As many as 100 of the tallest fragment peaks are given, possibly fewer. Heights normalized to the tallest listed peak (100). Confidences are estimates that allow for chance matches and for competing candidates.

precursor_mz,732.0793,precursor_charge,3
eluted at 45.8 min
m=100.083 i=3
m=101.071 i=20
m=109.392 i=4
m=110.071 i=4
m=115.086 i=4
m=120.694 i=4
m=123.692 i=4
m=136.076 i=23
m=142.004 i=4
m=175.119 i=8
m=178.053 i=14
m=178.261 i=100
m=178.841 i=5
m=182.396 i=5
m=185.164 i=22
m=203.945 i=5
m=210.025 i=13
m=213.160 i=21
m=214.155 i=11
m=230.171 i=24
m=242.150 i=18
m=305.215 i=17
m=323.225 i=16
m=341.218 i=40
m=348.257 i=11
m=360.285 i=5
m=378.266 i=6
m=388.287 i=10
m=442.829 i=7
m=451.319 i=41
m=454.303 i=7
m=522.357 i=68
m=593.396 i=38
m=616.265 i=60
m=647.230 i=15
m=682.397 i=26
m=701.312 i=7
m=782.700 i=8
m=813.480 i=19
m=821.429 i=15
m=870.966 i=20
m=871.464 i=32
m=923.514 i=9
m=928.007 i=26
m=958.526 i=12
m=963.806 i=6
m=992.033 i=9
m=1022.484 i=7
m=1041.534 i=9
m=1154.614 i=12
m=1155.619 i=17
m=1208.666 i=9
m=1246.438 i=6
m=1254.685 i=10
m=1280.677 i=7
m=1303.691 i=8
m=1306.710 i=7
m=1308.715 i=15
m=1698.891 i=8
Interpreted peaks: 451.319: y1, 522.357: y2, 593.396: y3, 813.480: y5, 821.429: y12++, 870.966: y13++, 213.160: b2, 341.218: b3, 454.303: b4, 1154.614: b10, 185.164: a2, 101.071: immonium Q, 136.076: immonium Y, 305.215: cleaved tag, 871.464: y13++ isotope, 1155.619: b10 isotope
Peptide: VLQIVTNRDDVQGYAAK(+304.21), 99%
Mods: a TMTpro tag on K17
Theoretical neutral mass: 2193.2078 Da
Matched intensity: 43%
Backbone bonds with an ion: 9 of 16
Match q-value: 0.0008
Protein: AP-2 complex subunit alpha-1 (Ap2a1, P17426)
Protein positions: 465-481
Protein's organism: Mus musculus
Residues whose order the peaks leave open: V1-L2, T6-D10, V11-Q12, G13-Y14

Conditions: Sample source (organism): Mus musculus. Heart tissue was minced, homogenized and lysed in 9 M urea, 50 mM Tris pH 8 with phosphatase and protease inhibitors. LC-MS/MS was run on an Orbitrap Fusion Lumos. Proteolysis: trypsin. Instrument: Orbitrap Fusion Lumos; fragmentation: HCD.